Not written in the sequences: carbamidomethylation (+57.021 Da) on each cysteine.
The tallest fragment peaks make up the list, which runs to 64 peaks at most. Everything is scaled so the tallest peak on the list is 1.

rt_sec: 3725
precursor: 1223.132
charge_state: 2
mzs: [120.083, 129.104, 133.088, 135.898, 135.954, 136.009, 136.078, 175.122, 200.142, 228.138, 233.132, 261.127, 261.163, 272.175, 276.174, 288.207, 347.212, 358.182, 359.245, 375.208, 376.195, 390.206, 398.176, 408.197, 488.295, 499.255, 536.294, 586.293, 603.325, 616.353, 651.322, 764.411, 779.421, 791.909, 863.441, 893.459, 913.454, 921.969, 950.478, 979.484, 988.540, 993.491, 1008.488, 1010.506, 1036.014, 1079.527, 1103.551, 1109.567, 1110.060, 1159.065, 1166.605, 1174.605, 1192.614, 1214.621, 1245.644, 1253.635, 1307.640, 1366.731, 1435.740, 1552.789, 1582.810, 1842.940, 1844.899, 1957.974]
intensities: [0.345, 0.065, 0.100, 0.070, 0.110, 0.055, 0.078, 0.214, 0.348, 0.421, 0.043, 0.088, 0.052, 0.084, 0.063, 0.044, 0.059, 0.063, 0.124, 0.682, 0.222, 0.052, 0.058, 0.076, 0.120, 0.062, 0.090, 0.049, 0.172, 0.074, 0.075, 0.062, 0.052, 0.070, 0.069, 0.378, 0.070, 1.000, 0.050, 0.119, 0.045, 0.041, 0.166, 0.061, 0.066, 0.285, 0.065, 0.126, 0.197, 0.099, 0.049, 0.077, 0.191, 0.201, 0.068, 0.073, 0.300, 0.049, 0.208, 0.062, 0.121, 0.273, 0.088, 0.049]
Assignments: y1 175.122, y2 288.207, y3 359.245, y5 616.353, y6 779.421, y7 893.459, y8 1008.488, y9 1079.527, y10 1192.614, y11 1307.640, y12 1435.740, y13 1582.810, y13++ 791.909, y15 1842.940, y15++ 921.969, y18++ 1109.567, b2 228.138, b3 375.208, b4 488.295, b5 603.325, b7 863.441, b8 1010.506, b10 1253.635, b11 1366.731, b13 1552.789, b16 1957.974, b16++ 979.484, y10-H2O 1174.605, y15-NH3++ 913.454, b3-NH3 358.182, b5-NH3 586.293, b8-NH3 993.491, a2 200.142, a3 347.212, p-NH3++ 1214.621, internal PY-CO 233.132, internal PY 261.127, internal LF 261.163, internal FK 276.174, internal FLD 376.195, internal PYF 408.197, internal PYFK 536.294, internal PYFKD 651.322, internal PYFKDI 764.411, imm F 120.083, imm Y 136.078, y18++ isotope 1110.060
Leading candidate: NLFLDPYFKDIADNYQEALR (confidence 99%)
Molecular formula: C113H165N27O34
Cleavages seen: 17 of 19
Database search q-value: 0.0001
Measured neutral mass: 2444.249 Da

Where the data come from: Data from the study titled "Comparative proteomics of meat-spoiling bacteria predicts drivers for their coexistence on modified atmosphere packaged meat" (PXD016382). Sample details: material: bacterial cells; medium: meat simulation medium; time: exponential growth phase. The peptides come from proteins digested with trypsin. Recorded with HCD fragmentation (instrument: Q Exactive HF-X).